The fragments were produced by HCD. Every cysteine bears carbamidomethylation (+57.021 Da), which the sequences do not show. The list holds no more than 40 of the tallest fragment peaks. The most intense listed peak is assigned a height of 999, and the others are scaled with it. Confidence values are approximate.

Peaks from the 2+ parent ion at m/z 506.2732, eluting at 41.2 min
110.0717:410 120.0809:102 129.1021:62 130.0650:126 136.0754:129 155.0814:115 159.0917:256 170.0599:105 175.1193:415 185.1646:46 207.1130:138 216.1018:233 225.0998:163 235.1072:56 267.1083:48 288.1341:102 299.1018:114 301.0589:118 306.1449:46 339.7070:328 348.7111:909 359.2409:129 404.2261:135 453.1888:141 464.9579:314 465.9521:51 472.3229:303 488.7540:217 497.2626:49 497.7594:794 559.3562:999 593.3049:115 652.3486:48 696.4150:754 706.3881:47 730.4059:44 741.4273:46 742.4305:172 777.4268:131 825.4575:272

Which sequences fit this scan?
* WEHSIALR [almost certain, 99%]

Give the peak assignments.
110.0717 imm(H)
159.0917 imm(W)
175.1193 y1
225.0998 int(HS)
267.1083 int(EH)
288.1341 a2
339.7070 y6-H2O++
348.7111 y6++
359.2409 y3
404.2261 y7-H2O++
453.1888 b3
472.3229 y4
497.2626 prec-H2O++
497.7594 prec-NH3++
559.3562 y5
696.4150 y6
825.4575 y7

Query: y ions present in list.
y1, y3, y4, y5, y6 and y7.

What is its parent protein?
Scavenger receptor class A member 5 (SCARA5, Q6ZMJ2), residues 292 to 299.

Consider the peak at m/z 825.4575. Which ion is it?
mz=825.4575; ion=y7; description=the last 7 residues (EHSIALR), charge 1+